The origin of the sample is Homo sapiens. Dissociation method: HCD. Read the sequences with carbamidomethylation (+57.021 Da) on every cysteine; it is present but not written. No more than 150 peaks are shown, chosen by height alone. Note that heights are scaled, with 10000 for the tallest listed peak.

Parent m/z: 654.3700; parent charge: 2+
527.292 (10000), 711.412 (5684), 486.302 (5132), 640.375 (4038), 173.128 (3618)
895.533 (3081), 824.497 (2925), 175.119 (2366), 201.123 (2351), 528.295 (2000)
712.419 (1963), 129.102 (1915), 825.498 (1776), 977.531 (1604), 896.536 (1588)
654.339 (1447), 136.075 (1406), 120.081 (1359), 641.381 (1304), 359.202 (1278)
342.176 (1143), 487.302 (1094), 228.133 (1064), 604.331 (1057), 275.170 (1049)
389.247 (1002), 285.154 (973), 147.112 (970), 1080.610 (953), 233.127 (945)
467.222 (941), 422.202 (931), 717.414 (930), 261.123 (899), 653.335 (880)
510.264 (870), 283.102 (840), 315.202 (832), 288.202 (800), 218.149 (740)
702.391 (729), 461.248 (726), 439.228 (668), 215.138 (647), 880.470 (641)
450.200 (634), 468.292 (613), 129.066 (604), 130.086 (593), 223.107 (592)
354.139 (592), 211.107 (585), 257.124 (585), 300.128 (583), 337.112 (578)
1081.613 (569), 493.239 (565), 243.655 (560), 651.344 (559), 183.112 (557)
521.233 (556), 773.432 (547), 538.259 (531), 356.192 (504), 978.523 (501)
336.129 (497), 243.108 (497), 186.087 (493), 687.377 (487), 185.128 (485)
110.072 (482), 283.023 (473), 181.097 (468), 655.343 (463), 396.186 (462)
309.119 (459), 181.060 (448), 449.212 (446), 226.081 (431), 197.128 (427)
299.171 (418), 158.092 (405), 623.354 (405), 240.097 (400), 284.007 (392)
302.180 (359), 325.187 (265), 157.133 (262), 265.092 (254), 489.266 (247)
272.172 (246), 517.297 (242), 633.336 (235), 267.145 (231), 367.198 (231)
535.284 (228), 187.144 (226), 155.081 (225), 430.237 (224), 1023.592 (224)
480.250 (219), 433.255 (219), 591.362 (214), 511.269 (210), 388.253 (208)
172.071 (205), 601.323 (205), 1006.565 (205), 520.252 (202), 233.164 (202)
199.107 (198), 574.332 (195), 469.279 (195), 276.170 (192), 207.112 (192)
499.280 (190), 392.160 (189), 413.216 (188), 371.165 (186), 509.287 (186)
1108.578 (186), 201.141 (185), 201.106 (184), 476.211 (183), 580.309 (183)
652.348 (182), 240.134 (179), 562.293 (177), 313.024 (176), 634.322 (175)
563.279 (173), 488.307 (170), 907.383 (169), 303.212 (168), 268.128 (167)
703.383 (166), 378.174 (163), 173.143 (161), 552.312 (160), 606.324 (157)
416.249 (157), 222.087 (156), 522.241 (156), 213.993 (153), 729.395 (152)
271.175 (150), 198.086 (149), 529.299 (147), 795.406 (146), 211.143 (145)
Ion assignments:
ion	m/z
y1	175.119
y3	359.202
y4	430.237
y5	527.292
y6	640.375
y7	711.412
y8	824.497
y9	895.533
y10	1023.592
y11	1080.610
b2	228.133
b3	285.154
b4	413.216
y1-NH3	158.092
y3-NH3	342.176
y5-H2O	509.287
y5-NH3	510.264
y6-NH3	623.354
y10-NH3	1006.565
b2-NH3	211.107
b3-H2O	267.145
b3-NH3	268.128
b4-NH3	396.186
b5-NH3	467.222
b6-NH3	580.309
b7-NH3	651.344
AL-CO internal	157.133
NG internal	172.071
AL internal	185.128
GQ internal	186.087
LP internal	211.143
GQA internal	257.124
NGQ internal	300.128
NGQA internal	371.165
y5-NH3 isotope	511.269
y5 isotope	528.295
y5 2nd isotope	529.299
y6 isotope	641.381
b7-NH3 isotope	652.348
y7 isotope	712.419
y8 isotope	825.498
y9 isotope	896.536
y11 isotope	1081.613
Best match: LNGQALALPAPSR
Reliability: 99%
Precursor mass error: -7.9 ppm
Explained intensity: 46%
Backbone bonds with an ion: 10 of 12
Species: Homo sapiens
Precursor neutral mass: 1306.725 Da